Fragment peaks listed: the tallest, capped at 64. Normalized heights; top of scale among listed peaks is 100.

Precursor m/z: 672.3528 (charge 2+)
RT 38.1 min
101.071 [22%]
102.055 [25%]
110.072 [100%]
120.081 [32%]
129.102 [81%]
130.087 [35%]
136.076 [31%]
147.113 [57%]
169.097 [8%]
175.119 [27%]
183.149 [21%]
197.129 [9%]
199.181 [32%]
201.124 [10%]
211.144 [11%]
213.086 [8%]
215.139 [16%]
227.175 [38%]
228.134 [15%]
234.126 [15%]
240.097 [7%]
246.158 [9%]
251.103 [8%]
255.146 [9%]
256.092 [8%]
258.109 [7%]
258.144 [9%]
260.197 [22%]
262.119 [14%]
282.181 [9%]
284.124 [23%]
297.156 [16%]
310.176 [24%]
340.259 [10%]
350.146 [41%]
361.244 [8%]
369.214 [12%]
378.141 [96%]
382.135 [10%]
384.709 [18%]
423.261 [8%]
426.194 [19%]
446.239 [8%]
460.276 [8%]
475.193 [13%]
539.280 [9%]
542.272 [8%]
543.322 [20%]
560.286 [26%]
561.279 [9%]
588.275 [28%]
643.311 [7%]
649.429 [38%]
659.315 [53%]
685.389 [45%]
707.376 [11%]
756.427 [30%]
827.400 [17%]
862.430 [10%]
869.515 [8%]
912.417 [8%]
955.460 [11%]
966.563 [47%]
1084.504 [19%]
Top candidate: (pyro)-QEHPIAPAQEIK
Probability: 99%
Runners-up: -
PTMs: cyclisation to pyroglutamate on the N-terminus | Theoretical neutral mass: 1342.6881 Da | Precursor mass error: +2.2 ppm | Cleavages seen: 8 of 11 | Organism: Drosophila melanogaster
Fragment matches: 110.072 (H immonium), 378.141 (b3), 129.102 (y1-H2O), 147.113 (y1), 659.315 (b6), 966.563 (y9), 685.389 (y6), 350.146 (a3), 130.087 (y1-NH3), 756.427 (y7), 588.275 (b5), 560.286 (a5), 102.055 (E immonium), 260.197 (y2), 101.071 (Q immonium), 183.149 (internal PI-CO), 1084.504 (b10), 827.400 (b8), 297.156 (internal PAQ), 475.193 (b4), 955.460 (b9), 211.144 (internal PI), 282.181 (internal PIA), 539.280 (internal PAQEI), 869.515 (y8), 169.097 (internal AP), 213.086 (a2), 258.109 (internal QE), 240.097 (internal QE-H2O)

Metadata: The origin of the sample is Drosophila melanogaster. Protease: trypsin. The instrument was Q Exactive, and the fragmentation method was HCD.